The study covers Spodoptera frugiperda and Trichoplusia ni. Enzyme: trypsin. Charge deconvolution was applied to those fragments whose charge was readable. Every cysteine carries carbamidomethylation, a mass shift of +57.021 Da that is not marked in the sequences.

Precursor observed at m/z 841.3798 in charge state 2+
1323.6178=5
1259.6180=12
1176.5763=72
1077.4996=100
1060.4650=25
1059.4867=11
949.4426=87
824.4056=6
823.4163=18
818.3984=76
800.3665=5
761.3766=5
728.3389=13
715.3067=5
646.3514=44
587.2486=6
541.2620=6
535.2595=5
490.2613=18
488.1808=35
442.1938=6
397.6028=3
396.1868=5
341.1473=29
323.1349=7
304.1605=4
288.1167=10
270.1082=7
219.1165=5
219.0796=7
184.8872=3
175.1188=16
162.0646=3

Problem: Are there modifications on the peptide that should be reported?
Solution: Yes, report oxidation on M5.

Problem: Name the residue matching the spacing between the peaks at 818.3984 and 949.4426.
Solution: Peak-to-peak difference 131.0442; matches methionine (M), residue mass 131.0405.

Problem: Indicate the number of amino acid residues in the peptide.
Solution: 16 residues.

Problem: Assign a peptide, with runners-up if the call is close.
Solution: EGTAM[+15.9949]VQMGDGVSVER - high, 99%

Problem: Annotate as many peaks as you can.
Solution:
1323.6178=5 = ?
1259.6180=12 = ?
1176.5763=72 = y_11
1077.4996=100 = y_10
1060.4650=25 = y_10-NH3
1059.4867=11 = y_10-H2O
949.4426=87 = y_9
824.4056=6 = ?
823.4163=18 = ?
818.3984=76 = y_8
800.3665=5 = ?
761.3766=5 = y_7
728.3389=13 = ?
715.3067=5 = b_7-H2O
646.3514=44 = y_6
587.2486=6 = b_6-H2O
541.2620=6 = b_6-CH4SO
535.2595=5 = ?
490.2613=18 = y_4
488.1808=35 = b_5-H2O
442.1938=6 = b_5-CH4SO
397.6028=3 = ?
396.1868=5 = ?
341.1473=29 = b_4-H2O
323.1349=7 = ?
304.1605=4 = y_2
288.1167=10 = b_3
270.1082=7 = b_3-H2O
219.1165=5 = ?
219.0796=7 = AM[+15.9949] internal
184.8872=3 = ?
175.1188=16 = y_1
162.0646=3 = ?

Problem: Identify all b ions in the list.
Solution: b3.

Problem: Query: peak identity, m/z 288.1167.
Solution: m/z 288.1167 corresponds to b_3, i.e. the first 3 residues (EGT), charge 1+.

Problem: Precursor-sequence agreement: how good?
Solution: theoretical_mz=841.3796; error=+0.2 ppm.